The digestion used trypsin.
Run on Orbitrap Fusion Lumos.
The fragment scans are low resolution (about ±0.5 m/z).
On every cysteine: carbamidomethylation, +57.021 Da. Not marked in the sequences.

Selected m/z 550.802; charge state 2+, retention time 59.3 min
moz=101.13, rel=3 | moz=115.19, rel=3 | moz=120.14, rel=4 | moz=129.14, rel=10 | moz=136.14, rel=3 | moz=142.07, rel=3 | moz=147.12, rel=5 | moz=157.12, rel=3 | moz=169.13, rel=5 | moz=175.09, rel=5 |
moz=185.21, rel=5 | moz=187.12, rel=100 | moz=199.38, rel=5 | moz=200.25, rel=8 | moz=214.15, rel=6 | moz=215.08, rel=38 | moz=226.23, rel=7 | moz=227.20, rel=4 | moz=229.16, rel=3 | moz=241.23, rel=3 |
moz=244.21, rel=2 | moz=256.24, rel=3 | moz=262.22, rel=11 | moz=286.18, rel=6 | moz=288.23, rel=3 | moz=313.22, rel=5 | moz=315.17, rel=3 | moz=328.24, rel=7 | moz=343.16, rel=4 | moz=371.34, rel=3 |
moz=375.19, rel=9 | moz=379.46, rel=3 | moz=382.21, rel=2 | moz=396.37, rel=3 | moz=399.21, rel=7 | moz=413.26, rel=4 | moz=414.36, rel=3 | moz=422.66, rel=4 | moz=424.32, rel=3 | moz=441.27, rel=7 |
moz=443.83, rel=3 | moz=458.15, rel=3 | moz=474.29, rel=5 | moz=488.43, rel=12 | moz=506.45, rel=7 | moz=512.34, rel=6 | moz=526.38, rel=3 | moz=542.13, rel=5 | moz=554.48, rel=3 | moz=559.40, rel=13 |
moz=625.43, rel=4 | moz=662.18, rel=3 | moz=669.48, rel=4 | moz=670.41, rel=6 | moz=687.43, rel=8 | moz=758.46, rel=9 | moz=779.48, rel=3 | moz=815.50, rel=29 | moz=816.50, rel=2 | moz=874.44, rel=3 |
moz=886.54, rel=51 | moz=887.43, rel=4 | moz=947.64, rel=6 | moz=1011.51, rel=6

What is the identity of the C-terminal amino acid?
Lysine, K.

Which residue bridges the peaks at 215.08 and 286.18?
Between the peaks lies a gap of 71.10, matching alanine (A), for which the residue mass is 71.04.

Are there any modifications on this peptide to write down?
The answer is no.

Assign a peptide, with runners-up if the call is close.
DVAGAQALLDK (confident, 99%)

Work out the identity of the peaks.
129.14 y1-H2O | 147.12 y1 | 187.12 a2 | 215.08 b2 | 244.21 y2-H2O | 262.22 y2 | 286.18 b3 | 315.17 a4 | 343.16 b4 | 375.19 y3 | 443.83 y9^2 | 488.43 y4 | 559.40 y5 | 669.48 y6-H2O | 670.41 y6-NH3 | 687.43 y6 | 758.46 y7 | 815.50 y8 | 816.50 y8 M+1 | 886.54 y9 | 887.43 y9 M+1

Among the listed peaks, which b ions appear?
b2, b3 and b4.

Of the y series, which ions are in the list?
y1, y2, y3, y4, y5, y6, y7, y8 and y9.

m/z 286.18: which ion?
The signal at m/z 286.18 corresponds to b3, namely the first 3 residues (DVA), charge 1+.